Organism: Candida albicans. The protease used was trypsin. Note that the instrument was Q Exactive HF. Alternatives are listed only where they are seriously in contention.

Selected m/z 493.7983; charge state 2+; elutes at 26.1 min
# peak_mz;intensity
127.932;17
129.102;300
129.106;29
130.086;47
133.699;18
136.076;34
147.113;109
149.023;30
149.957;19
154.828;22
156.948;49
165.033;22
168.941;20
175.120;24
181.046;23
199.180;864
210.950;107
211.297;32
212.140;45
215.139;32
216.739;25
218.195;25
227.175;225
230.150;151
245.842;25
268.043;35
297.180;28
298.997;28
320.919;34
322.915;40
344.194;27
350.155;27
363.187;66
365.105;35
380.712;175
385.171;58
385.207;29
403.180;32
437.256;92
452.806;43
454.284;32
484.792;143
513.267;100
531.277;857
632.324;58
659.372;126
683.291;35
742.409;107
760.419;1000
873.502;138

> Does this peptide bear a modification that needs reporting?
No reportable modification.

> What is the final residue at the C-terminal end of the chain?
Lysine, symbol K.

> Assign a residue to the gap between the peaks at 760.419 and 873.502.
The difference is 113.083, which corresponds to leucine or isoleucine (L/I), residue mass 113.084.

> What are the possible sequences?
LITKPASEK [confident]

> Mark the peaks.
147.113 (y1), 363.187 (y3), 531.277 (y5), 659.372 (y6), 760.419 (y7), 380.712 (y7 2+), 873.502 (y8), 437.256 (y8 2+), 227.175 (b2), 129.102 (y1-H2O), 130.086 (y1-NH3), 513.267 (y5-H2O), 742.409 (y7-H2O), 199.180 (a2), 484.792 (p-H2O 2+), 212.140 (internal-TK-H2O), 215.139 (internal-IT), 230.150 (internal-TK), 385.171 (internal-PASE)